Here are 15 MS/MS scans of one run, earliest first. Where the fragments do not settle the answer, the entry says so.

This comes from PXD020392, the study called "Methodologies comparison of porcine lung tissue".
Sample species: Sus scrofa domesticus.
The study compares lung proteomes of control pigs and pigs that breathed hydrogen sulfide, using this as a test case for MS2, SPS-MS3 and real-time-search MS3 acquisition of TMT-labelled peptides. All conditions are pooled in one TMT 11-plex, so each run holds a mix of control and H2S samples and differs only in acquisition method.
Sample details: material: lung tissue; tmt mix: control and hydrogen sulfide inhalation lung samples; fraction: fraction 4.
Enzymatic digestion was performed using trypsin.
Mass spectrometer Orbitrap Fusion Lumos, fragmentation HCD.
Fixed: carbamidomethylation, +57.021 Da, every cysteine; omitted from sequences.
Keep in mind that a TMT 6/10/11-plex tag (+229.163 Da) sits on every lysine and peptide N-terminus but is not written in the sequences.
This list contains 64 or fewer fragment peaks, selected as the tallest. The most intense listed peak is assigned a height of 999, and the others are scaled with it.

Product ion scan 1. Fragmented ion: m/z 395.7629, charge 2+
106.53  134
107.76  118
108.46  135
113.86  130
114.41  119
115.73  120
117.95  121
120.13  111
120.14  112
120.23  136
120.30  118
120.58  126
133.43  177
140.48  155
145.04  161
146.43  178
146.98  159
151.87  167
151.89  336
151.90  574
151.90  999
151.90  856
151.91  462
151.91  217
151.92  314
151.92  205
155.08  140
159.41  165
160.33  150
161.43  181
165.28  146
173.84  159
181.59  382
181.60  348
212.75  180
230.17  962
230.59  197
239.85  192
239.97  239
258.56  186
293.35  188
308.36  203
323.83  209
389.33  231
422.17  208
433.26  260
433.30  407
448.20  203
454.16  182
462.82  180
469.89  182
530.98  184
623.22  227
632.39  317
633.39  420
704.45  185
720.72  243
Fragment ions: no ion series assigned
Likeliest peptide: no reliable match

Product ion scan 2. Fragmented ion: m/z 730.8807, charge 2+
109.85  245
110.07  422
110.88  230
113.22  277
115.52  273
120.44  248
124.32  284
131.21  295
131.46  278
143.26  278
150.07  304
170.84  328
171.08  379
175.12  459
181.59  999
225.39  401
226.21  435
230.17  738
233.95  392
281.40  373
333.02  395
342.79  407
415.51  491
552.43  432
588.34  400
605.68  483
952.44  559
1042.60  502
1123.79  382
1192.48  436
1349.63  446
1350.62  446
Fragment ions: no ion series assigned
Likeliest peptide: unidentified

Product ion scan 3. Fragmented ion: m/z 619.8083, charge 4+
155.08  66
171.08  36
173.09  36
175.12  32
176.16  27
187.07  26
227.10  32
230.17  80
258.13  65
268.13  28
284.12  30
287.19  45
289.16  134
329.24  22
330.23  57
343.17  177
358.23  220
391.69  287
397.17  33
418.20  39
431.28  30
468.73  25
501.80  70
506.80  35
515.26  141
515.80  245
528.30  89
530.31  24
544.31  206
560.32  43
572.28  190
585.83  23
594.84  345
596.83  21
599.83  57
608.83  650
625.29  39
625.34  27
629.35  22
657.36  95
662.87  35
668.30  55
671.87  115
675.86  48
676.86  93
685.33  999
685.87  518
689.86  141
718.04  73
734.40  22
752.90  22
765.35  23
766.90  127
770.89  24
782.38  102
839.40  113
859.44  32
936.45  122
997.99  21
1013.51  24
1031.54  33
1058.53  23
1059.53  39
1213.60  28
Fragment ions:
175.12 → y1 +R
685.33 → y9
343.17 → y9++
782.38 → y10 +P
391.69 → y10++
839.40 → y11 +G
936.45 → y12 +P
468.73 → y12++
287.19 → b1 +G
668.30 → y9-NH3
765.35 → y10-NH3
Likeliest peptide: GPGPGPGPGEAPGEGPPGPGGAGGGPGR - 0.60

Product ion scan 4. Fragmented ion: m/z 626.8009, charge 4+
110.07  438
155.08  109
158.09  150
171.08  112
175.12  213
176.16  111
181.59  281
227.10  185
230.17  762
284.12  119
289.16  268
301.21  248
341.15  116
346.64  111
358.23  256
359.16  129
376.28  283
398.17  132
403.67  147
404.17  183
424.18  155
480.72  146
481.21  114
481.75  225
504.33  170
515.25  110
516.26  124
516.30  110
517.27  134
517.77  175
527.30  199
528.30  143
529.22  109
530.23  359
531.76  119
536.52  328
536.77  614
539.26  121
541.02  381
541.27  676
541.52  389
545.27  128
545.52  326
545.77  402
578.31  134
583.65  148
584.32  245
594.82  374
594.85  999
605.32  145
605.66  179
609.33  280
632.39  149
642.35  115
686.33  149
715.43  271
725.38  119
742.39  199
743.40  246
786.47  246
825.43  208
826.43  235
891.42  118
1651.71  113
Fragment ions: no ion series assigned
Likeliest peptide: unidentified

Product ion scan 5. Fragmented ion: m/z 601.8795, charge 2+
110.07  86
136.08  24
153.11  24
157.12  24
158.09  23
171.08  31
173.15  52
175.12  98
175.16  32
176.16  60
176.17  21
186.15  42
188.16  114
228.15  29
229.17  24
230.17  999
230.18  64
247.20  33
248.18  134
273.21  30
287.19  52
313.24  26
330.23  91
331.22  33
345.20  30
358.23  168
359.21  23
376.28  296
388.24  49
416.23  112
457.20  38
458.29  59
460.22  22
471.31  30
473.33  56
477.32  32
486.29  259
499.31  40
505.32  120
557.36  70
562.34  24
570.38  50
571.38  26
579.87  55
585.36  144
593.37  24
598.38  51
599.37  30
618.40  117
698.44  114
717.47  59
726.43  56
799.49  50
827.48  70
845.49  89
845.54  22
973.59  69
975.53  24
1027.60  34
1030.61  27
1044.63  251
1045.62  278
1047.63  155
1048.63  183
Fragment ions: no ion series assigned
Likeliest peptide: unassigned

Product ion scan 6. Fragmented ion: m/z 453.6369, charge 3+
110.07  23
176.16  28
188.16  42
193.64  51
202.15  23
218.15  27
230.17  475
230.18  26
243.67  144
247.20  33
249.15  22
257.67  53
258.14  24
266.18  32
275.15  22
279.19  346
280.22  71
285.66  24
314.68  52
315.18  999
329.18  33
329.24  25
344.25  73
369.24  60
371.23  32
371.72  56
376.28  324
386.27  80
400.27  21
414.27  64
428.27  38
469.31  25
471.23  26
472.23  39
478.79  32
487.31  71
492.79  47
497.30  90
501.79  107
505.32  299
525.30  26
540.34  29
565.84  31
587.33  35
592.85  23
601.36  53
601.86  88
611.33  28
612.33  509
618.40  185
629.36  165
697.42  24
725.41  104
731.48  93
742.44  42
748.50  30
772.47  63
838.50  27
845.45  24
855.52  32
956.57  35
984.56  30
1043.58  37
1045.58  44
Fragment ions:
376.28 → y1 +K
386.27 → b1 +R
193.64 → b1++
257.67 → b3++ +GA
601.36 → b4 +S
414.27 → b6++ +LL
497.30 → b3-NH3
249.15 → b3-NH3++
697.42 → b5-NH3
230.17 → intact tag
Likeliest peptide: RGASLLRK - 0.60 / QRILLEK picked at isotope +1 - 0.20

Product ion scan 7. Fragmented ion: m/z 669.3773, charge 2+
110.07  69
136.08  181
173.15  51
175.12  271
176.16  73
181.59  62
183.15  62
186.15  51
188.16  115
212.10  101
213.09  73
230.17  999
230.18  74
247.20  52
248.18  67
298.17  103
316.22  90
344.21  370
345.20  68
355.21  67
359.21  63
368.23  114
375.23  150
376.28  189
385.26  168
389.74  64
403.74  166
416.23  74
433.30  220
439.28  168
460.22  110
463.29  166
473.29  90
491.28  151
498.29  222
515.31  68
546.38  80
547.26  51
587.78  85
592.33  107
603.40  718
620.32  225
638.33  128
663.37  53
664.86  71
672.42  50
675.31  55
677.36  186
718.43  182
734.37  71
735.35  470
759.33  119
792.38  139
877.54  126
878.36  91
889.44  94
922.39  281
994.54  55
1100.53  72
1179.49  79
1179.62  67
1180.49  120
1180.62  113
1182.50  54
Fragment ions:
376.28 → y1 +K
433.30 → y2 +G
546.38 → y3 +L
994.54 → y7
344.21 → b2 +GG
792.38 → b6
316.22 → a2
230.17 → intact tag
Likeliest peptide: GGTMTDLGK - 0.70
Probable second peptide in the scan: ERPPPVPNPDYEPIR (3+, m/z 669.03): y1 175.12, y3 385.26, b2 515.31, y5 677.36, y7 889.44, y9 1100.53

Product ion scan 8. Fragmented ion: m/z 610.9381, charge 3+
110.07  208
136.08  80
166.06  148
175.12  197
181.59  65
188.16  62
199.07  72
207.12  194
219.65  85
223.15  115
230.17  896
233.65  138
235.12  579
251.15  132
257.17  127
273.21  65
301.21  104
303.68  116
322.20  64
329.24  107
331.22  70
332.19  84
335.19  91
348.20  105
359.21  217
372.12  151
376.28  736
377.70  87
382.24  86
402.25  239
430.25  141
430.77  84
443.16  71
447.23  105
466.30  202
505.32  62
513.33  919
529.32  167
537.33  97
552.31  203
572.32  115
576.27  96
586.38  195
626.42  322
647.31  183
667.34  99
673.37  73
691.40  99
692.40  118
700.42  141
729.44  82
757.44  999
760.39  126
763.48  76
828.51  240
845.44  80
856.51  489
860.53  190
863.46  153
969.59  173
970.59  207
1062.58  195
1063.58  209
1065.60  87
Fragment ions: no ion series assigned
Likeliest peptide: no reliable match

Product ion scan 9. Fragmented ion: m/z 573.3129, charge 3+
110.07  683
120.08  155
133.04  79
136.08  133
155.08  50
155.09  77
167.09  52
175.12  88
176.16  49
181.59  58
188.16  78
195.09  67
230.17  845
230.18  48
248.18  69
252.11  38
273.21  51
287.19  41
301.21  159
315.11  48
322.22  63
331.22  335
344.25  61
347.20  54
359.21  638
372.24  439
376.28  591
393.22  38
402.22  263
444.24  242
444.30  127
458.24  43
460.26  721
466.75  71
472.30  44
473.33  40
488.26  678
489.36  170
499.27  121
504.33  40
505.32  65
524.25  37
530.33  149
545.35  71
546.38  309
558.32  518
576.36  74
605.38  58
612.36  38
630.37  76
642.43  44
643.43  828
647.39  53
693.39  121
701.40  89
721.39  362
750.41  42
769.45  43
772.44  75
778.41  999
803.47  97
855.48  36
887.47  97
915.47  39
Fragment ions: no ion series assigned
Likeliest peptide: unknown
Some peaks fit a peptide that may have been co-isolated: EALSAATAQAAEK (3+, m/z 573.66): y1 376.28, y2 505.32, y3 576.36, b4 630.37, y4 647.39, b5 701.40, b6 772.44

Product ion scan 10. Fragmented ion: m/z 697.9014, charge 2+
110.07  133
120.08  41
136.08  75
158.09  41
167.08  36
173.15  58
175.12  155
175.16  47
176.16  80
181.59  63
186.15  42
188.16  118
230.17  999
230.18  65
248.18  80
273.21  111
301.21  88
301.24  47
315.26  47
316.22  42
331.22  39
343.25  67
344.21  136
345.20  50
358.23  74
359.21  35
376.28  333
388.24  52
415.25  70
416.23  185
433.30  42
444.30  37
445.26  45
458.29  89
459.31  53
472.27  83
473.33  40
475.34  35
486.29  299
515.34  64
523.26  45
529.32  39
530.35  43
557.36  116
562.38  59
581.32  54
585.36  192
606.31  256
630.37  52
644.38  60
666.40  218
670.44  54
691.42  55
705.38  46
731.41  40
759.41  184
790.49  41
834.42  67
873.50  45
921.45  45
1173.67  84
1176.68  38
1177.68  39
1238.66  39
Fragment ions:
376.28 → y1 +K
301.21 → b1 +A
416.23 → b2 +D
529.32 → b3 +L
630.37 → b4 +T
759.41 → b5 +E
459.31 → y2-CH4SO
273.21 → a1
388.24 → a2
731.41 → a5
230.17 → intact tag
Likeliest peptide: ADLTELM(ox)K - 0.80
Probable second peptide in the scan: NFDVESVK (2+, m/z 698.40): y2 475.34, y3 562.38, b3 606.31, y4 691.42, b4 705.38, y5 790.49, b5 834.42, b6 921.45

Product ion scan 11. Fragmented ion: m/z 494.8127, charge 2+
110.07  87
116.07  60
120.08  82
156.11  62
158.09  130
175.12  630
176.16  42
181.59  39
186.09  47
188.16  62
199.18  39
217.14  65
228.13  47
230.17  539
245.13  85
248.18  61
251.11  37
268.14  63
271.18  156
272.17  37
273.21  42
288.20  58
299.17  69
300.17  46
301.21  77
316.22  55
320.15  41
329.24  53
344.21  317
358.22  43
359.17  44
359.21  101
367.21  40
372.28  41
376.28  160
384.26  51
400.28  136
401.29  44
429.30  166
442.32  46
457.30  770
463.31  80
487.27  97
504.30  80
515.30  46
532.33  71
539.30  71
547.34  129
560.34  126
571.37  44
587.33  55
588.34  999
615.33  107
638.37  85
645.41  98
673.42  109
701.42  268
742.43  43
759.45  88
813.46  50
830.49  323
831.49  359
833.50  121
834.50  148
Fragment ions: no ion series assigned
Likeliest peptide: no peptide assigned

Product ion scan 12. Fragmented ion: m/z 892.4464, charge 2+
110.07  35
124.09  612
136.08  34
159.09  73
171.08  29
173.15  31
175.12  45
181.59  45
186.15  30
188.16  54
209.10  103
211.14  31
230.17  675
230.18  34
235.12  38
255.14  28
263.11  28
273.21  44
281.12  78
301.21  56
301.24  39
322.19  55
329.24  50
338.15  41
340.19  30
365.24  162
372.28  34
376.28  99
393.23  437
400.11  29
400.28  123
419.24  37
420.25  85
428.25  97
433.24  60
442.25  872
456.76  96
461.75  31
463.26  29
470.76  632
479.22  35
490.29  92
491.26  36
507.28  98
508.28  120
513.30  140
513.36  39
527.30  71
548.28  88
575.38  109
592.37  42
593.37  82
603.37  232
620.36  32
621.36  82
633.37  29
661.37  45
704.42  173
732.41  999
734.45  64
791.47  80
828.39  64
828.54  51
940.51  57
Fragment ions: no ion series assigned
Likeliest peptide: no confident match

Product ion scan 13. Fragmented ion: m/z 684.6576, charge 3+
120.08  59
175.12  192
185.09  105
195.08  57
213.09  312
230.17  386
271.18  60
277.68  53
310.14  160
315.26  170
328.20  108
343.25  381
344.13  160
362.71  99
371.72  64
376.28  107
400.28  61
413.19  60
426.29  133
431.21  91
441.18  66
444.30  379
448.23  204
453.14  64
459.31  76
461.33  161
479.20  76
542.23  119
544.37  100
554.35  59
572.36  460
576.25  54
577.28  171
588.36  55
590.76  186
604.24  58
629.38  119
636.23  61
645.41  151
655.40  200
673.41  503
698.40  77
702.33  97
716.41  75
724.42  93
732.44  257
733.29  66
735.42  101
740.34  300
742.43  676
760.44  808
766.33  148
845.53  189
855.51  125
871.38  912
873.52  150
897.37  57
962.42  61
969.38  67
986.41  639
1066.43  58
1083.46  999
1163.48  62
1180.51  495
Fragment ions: no ion series assigned
Likeliest peptide: unidentified
Some peaks fit a peptide that may have been co-isolated: ITQTSLPPDMYECLR (3+, m/z 685.01): y1 175.12, b2 444.30, y3 448.23, b3 572.36, y4 577.28, b4 673.41, y5 740.34, b5 760.44, y6 871.38, b6 873.52, y7 986.41, y8 1083.46, y9 1180.51

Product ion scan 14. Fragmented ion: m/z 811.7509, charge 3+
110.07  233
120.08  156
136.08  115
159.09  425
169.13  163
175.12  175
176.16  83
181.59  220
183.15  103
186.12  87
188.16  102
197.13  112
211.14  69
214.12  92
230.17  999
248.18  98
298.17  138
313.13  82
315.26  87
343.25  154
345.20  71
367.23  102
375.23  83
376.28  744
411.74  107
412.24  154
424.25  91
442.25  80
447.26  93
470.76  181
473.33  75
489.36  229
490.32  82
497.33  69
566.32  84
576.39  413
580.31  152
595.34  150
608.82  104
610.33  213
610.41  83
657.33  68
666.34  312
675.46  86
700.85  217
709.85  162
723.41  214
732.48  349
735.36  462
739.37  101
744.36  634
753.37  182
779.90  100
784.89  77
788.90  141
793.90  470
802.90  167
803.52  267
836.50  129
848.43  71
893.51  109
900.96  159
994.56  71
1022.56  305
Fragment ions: no ion series assigned
Likeliest peptide: none found

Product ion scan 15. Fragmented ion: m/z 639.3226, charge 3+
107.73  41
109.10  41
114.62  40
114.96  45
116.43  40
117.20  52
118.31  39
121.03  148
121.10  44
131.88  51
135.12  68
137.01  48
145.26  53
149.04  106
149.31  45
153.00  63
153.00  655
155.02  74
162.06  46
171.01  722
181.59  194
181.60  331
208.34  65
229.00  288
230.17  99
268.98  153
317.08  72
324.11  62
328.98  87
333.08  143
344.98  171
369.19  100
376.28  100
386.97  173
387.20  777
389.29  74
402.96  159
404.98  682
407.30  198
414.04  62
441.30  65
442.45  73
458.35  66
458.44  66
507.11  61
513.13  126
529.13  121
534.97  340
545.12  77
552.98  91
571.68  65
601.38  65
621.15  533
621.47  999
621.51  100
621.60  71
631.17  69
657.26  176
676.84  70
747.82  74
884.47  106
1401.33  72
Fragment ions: no ion series assigned
Likeliest peptide: unknown